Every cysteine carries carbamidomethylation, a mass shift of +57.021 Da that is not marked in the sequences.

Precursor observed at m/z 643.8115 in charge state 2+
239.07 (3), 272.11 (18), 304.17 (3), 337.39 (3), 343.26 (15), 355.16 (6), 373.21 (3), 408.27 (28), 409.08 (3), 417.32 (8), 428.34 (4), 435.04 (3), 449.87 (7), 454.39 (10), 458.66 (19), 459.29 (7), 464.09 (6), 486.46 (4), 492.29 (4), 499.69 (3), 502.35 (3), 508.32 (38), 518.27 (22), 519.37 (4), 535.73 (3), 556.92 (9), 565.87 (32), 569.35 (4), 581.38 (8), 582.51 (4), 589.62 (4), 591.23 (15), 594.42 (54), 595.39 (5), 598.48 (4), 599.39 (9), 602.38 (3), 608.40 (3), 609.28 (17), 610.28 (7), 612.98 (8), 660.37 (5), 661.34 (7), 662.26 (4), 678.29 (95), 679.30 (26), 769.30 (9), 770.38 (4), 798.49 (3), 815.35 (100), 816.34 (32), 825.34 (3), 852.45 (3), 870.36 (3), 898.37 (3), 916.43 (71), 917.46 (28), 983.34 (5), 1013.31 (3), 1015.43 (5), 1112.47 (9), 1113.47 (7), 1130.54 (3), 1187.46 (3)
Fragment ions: {"y2 +ER": 304.17, "y3 +L": 417.32, "y4 +T": 518.27, "y5 +C": 678.29, "y6 +H": 815.35, "y6++": 408.27, "y7 +T": 916.43, "y7++": 458.66, "y8 +V": 1015.43, "y8++": 508.32, "y9 +D": 1130.54, "y9++": 565.87, "y10 +G": 1187.46, "y10++": 594.42, "b3 +VGD": 272.11, "b6 +VTH": 609.28, "b7 +C": 769.30, "b8 +T": 870.36, "b9 +L": 983.34, "b10 +E": 1112.47, "y5-H2O": 660.37, "y5-NH3": 661.34, "y7-H2O": 898.37, "b6-H2O": 591.23, "b8-H2O": 852.45, "a4": 343.26, "b10++ or y9-H2O++": 556.92, "y4 13C": 519.37, "b6 13C": 610.28, "y5-NH3 13C": 662.26, "y5 13C": 679.30, "b7 13C": 770.38, "y6 13C": 816.34, "y7 13C": 917.46}
Suggested sequence: VGDVTHCTLER
Probability correct: 0.99
PTMs: only the fixed ones
Intensity explained: 83%
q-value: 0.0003
Protein: RRM domain-containing protein (TCDM_05498, V5BN95)
Location: 26-36
Organism: Trypanosoma cruzi
Measured neutral mass: 1285.608 Da

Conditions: Species sampled: Trypanosoma cruzi Dm28c. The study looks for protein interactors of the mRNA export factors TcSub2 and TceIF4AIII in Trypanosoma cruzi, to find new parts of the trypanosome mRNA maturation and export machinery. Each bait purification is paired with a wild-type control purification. The sample: strain: Dm28c; treatment: pull-down bait TcSub2. enzyme=trypsin. Acquired on LTQ Orbitrap XL ETD. MS2 resolution: low (0.5 m/z tolerance).